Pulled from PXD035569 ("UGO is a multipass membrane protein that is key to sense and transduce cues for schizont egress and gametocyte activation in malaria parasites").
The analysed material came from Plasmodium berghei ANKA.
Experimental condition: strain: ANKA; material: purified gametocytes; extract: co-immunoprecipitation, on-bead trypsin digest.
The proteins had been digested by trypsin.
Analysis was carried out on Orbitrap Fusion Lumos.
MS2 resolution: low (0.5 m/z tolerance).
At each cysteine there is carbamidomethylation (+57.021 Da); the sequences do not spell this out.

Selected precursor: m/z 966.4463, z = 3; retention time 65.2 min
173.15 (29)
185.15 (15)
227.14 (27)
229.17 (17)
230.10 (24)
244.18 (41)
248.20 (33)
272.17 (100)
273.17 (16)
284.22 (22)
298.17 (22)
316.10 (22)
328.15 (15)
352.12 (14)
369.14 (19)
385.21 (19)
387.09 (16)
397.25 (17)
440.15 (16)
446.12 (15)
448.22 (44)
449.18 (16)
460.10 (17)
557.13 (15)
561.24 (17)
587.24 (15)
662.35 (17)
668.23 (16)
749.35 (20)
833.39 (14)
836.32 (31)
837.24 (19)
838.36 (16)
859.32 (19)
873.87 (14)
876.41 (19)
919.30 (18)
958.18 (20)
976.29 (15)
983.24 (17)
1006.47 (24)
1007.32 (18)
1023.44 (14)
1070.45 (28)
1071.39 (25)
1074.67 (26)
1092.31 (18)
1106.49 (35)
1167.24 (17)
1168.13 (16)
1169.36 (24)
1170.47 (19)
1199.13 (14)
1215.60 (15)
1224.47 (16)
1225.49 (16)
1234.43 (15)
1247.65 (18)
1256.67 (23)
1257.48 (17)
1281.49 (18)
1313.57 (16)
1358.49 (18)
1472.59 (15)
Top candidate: DGVLDSVTDQDSKDSTYSM(ox)SSTLSLTK as its M+1 isotope
Probability: 90%
PTMs: oxidation on M19
Calculated monoisotopic mass: 2895.3179 Da
Neutral mass: 2896.317 Da (M+1 peak)
Order not fixed by the main ion series: D1-G2, T8-D11, K13-Y17, S24-L25, T26-K27
Identified fragments:
272.17: b3+
448.22: y4+
244.18: a3+
1106.49: y20++
248.20: y2+
836.32: y8+
173.15: b2+
1070.45: y10+
1074.67: b20++
230.10: y2-H2O+
1256.67: y23++
749.35: y7+
385.21: b4+
876.41: y16++
837.24: y8+ isotope
983.24: y9+
561.24: y5+
662.35: y6+
1225.49: b23++
668.23: b7-H2O+ or y12++
449.18: y4+ isotope
1313.57: y24++
1215.60: y11-H2O+ or b12-NH3+
587.24: b6+
833.39: y15++
1199.13: y22++